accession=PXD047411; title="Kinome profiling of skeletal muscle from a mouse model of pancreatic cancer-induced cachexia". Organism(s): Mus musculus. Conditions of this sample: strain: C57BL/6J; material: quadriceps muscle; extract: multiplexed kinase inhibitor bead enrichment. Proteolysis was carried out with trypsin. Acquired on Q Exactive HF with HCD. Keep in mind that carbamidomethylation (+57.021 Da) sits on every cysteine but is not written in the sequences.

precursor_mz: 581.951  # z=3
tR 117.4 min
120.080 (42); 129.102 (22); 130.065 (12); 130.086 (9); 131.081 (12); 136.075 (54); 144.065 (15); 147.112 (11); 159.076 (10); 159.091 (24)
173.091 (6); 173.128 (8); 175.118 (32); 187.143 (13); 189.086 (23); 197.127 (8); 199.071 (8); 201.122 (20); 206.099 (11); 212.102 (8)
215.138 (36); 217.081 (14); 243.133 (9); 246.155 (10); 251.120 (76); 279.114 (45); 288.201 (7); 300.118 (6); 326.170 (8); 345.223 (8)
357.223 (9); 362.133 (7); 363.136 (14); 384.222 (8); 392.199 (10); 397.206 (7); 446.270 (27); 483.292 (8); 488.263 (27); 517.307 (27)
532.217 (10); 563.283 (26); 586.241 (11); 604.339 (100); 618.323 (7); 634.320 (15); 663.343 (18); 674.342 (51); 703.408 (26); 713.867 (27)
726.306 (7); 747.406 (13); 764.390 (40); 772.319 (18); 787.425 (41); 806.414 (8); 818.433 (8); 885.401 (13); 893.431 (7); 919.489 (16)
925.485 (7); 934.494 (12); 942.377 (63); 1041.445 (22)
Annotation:
604.339	y6
942.377	b8
764.390	y14 2+
175.118	y1
446.270	y4
713.867	y13 2+
517.307	y5
703.408	y7
563.283	y10 2+
159.091	imm(W)
189.086	a2
1041.445	b9
663.343	y12 2+
217.081	b2
246.155	y2
345.223	y3
199.071	b2-H2O
300.118	b3-H2O
Potential peptides: {"DTTTTVWDVVSATVAR, carrying a sodium ion in place of a proton (+21.982 Da) at an undetermined site": "probable"}
Species: Mus musculus
Measured neutral mass: 1742.831 Da